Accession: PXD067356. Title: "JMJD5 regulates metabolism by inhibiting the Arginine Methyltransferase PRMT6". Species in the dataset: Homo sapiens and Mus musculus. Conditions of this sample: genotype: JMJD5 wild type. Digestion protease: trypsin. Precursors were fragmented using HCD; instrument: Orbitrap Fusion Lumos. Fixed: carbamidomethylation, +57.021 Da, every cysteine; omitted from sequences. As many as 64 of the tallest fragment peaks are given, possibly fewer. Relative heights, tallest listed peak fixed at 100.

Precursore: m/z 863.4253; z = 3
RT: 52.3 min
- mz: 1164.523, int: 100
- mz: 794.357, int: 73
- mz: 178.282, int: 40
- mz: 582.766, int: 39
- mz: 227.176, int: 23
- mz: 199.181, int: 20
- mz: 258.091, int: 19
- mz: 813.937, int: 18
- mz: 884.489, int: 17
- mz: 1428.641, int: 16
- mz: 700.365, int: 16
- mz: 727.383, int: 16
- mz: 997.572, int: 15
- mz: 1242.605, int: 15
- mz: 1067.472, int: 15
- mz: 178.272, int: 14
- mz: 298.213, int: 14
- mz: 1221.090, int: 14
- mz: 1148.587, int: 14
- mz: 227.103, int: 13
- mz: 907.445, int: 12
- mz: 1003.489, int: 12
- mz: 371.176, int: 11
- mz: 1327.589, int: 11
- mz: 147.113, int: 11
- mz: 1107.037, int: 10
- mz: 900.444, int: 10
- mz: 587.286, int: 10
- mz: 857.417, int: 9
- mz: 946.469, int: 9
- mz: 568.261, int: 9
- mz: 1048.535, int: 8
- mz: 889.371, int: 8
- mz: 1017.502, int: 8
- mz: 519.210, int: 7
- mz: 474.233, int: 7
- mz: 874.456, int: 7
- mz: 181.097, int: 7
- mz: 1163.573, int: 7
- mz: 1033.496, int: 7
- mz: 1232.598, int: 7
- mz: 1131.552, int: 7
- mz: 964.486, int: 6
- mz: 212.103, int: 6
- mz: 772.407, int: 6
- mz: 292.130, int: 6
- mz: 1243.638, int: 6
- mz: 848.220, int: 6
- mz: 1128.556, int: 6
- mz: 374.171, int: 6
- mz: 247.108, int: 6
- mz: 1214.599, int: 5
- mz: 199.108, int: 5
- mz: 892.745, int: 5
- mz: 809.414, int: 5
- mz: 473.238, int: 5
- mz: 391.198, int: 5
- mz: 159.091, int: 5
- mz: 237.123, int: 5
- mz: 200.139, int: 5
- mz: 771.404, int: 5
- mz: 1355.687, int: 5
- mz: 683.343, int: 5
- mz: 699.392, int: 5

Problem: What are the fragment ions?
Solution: 147.11 y1, 568.26 y4, 794.36 y6, 907.45 y7, 1067.47 y8, 1164.52 y9, 582.77 y9++, 1327.59 y10, 1428.64 y11, 227.18 b2, 298.21 b3, 884.49 b8, 997.57 b9, 199.18 a2, 857.42 p-H2O+++, 199.11 internal PE-CO, 227.10 internal PE, 258.09 internal PC, 371.18 internal PCI, 374.17 internal PEF, 391.20 internal NIY, 473.24 internal PEFV, 519.21 internal PEYE, 587.29 internal PEFVN, 700.37 internal PEFVNI

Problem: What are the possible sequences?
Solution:
1. LLAPEFVNIYTYPCIPEYEEK	0.99

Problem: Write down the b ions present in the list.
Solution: b2, b3, b8 and b9.